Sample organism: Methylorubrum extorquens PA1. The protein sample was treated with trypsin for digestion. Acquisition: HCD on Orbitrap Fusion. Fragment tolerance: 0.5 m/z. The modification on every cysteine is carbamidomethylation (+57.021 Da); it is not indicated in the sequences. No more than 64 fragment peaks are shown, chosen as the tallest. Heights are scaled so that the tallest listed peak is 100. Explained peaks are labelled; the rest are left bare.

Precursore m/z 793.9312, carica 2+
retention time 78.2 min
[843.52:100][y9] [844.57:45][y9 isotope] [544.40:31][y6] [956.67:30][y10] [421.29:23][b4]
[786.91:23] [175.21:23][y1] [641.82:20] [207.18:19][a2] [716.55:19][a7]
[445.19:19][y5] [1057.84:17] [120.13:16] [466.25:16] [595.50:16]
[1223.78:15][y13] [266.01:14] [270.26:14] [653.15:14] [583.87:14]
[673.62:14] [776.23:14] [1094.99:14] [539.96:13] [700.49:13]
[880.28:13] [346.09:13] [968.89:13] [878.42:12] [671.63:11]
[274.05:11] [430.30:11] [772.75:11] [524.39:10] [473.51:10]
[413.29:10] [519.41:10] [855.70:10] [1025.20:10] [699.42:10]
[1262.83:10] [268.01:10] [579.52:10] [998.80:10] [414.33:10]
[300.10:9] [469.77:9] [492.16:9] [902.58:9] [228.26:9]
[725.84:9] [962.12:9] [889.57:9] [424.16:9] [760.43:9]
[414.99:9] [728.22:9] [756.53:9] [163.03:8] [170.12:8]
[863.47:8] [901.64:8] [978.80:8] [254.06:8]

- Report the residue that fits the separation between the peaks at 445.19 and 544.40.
  The residue matching the gap of 99.21 is valine (V), residue mass 99.07.

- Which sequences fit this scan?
  FSEGPLLGLEVGGGVR (99%)

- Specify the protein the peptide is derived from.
  Putative TonB-dependent siderophore receptor (TK0001_1338, A0A2N9ALA0), residues 691 to 706 (shared; other genes: 1).

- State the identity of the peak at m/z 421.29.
  m/z 421.29 is identified as b4, representing the first 4 residues (FSEG), charge 1+.

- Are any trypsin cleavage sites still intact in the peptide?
  There are none.